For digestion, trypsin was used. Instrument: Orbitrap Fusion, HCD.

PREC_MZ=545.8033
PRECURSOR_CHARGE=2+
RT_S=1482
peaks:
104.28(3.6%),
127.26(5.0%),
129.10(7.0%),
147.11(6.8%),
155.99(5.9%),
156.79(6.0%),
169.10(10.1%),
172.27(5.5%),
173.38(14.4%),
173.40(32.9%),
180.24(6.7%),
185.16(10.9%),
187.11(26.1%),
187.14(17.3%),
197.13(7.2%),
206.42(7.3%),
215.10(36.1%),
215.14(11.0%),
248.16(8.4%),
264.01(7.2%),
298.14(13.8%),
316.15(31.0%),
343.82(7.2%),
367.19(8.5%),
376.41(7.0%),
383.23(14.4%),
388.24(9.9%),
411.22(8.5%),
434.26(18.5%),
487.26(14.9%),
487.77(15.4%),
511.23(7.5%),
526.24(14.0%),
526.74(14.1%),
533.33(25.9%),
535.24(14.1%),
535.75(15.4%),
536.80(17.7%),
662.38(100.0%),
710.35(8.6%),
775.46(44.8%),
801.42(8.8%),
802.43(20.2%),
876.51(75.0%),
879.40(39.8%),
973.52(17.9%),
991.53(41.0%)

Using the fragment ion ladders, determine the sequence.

Neutral mass 1089.592 Da (precursor m/z 545.8033, 2+).

y ladder from the C-terminus, baseline water + proton = 19.018:
y1 147.11: +128.09 = K
y2 248.16: +101.05 = T
y4 434.26: +186.10 = perhaps S + V (order unknown)
y5 533.33: +99.07 = V
y6 662.38: +129.05 = E
y7 775.46: +113.08 = L/I
y8 876.51: +101.05 = T
y9 991.53: +115.02 = D
MH+ minus the last y ion: 99.07 = V

b series from the N-terminal end, starting value H+ (1.007):
b2 215.10: +214.09 = perhaps D + V (order unknown)
b3 316.15: +101.05 = T

These singly charged ions give only part of the sequence: VDTLEV[gap 186.10]TK. Read L as L or I.

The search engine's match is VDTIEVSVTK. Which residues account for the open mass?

- SV: calculated 186.100, observed 186.10
Total: 1089.592 Da calculated, 1089.592 Da from the precursor.

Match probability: 99%
Peak annotations:
mz,ion
129.10,y1-H2O
147.11,y1
187.11,a2
187.14,internal TI-CO
197.13,internal TI-H2O
215.10,b2
215.14,internal TI
248.16,y2
298.14,b3-H2O
316.15,b3
388.24,y7²⁺
411.22,b4-H2O
434.26,y4
487.26,y9-H2O²⁺
487.77,y9-H2O²⁺ iso1
533.33,y5
536.80,p-H2O²⁺
662.38,y6
775.46,y7
876.51,y8
973.52,y9-H2O
991.53,y9